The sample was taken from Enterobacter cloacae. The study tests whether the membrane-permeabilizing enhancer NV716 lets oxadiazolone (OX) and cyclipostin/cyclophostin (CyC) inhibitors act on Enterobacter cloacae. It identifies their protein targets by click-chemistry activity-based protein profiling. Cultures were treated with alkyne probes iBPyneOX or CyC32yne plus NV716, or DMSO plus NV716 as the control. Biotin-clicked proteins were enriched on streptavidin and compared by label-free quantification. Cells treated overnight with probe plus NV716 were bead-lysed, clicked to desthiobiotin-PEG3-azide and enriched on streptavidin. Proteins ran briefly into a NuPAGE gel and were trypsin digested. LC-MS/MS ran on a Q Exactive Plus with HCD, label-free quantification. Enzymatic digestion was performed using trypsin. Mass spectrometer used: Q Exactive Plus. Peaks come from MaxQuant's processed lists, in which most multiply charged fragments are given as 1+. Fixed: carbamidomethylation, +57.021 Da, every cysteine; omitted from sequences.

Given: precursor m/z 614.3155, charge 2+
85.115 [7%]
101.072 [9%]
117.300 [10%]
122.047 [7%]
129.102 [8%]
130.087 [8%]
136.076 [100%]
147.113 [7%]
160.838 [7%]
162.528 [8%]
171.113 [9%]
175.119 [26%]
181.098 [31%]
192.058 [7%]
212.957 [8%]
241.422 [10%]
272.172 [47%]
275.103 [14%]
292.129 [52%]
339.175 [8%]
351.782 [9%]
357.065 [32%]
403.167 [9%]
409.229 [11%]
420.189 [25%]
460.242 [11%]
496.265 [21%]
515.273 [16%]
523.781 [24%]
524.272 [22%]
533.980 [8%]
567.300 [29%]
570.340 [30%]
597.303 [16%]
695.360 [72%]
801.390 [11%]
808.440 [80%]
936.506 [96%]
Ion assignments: imm(Y) 136.076; y8 936.506; y7 808.440; y6 695.360; b2 292.129; y2 272.172; y5 567.300; y1 175.119; b3 420.189; y9-H2O 2+ 523.781; y9-NH3 2+ 524.272; y4 496.265; b2-NH3 275.103; y8-NH3 2+ 460.242; y3 409.229; b7-H2O 801.390; b3-NH3 403.167; imm(Q) 101.072; y6-H2O 2+ 339.175
Sequences that fit:
#1 YQQLQASHPR (very high, 99%)
PTMs: none
Calculated monoisotopic mass: 1226.6156 Da
Share of listed intensity explained: 74%
Backbone bonds with an ion: 8 of 9
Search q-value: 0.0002
Precursor neutral mass: 1226.616 Da
Stretches of unproven order: Y1-Q2